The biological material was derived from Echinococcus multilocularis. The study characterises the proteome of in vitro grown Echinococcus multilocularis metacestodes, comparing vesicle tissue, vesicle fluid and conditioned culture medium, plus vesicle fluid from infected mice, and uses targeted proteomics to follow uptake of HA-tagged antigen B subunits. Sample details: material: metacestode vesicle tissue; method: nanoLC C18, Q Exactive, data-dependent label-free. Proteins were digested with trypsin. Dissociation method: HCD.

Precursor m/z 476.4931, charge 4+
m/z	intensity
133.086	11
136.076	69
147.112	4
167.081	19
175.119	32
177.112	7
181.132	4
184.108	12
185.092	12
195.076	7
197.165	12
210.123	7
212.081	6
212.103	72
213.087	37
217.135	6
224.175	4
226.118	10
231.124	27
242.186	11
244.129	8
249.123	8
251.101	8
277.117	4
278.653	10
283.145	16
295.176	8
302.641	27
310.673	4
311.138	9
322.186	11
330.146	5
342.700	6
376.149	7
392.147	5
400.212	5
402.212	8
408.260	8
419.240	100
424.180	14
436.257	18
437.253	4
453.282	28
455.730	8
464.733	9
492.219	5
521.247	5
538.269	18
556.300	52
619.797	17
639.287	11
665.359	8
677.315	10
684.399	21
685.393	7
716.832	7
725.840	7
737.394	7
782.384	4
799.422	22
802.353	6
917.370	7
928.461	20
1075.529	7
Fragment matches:
| m/z | ion |
|---|---|
| 136.076 | immonium Y |
| 175.119 | y1+ |
| 184.108 | internal PN-CO |
| 185.092 | internal PD-CO |
| 210.123 | y3++ |
| 212.103 | internal PN |
| 213.087 | internal PD |
| 224.175 | b2-H2O+ |
| 242.186 | b2+ |
| 244.129 | internal DK |
| 249.123 | internal FE-CO |
| 277.117 | internal FE |
| 278.653 | y4++ |
| 283.145 | internal YF-CO |
| 311.138 | internal YF |
| 322.186 | y2+ |
| 342.700 | y5++ |
| 376.149 | internal PDY |
| 392.147 | internal FED |
| 400.212 | y6++ |
| 402.212 | y3-NH3+ |
| 419.240 | y3+ |
| 424.180 | internal PNPD |
| 436.257 | b4-NH3+ |
| 453.282 | b4+ |
| 455.730 | y7-H2O++ |
| 464.733 | y7++ |
| 538.269 | y8++ |
| 556.300 | y4+ |
| 619.797 | y9++ |
| 665.359 | b6+ |
| 677.315 | y10++ |
| 684.399 | y5+ |
| 716.832 | y11-H2O++ |
| 725.840 | y11++ |
| 799.422 | y6+ |
| 928.461 | y7+ |
| 1075.529 | y8+ |
Peptide call: KIPNPDYFEDKHPFR, very strong
Chemical formula: C89H127N23O24
Monoisotopic mass: 1901.9424 Da
Matched intensity: 76%
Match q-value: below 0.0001
Source protein: Calnexin (EmuJ_000875100, A0A068YFY2)
Residues: 391-405
Taxon: Echinococcus multilocularis
Neutral mass: 1901.943 Da
Residues whose order the peaks leave open: K1-I2, P3-N4